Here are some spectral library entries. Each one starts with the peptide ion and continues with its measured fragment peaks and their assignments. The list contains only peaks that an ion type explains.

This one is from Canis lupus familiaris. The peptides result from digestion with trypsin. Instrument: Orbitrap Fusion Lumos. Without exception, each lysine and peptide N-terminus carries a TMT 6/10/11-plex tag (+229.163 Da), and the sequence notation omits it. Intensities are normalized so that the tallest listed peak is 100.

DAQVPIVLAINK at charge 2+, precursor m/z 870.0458
1096.724=26 = y(8)
674.441=25 = y(4)
643.362=56 = b(4)
615.366=25 = a(4)
603.403=31 = y(3)
544.293=100 = b(3)
494.333=18 = int(PIVLA)
490.318=22 = y(2)
416.234=24 = b(2)
376.275=27 = y(1)
345.198=16 = b(1)
230.170=54 = cleaved tag
Assignment confidence: 99%